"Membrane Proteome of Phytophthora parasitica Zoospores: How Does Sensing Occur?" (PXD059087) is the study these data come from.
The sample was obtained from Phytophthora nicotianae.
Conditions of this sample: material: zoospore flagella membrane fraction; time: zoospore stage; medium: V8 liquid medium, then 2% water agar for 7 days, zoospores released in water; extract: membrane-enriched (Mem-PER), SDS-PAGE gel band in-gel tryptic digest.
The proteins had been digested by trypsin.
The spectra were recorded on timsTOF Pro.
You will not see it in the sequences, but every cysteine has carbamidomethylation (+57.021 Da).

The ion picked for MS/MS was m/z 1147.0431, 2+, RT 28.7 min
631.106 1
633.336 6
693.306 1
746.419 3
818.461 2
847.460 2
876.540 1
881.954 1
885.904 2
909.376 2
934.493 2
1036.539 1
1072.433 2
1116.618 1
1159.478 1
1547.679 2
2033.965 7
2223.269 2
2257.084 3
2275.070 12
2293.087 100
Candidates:
1. GTTPLYLTSTVSYESNANSCK (probable)
Mods: only the fixed ones; Calculated mass: 2292.0580 Da; Mass error: +6.0 ppm; Matched intensity: 84%; Precursor neutral mass: 2292.072 Da; Peptide ends: one end was not made by the enzyme
Marked peaks:
633.34: b6
693.31: y6
746.42: b7
847.46: b8
909.38: y8
934.49: b9
1072.43: y9
1116.62: b11-H2O
1159.48: y10
1547.68: y14
2033.97: y18
2293.09: prec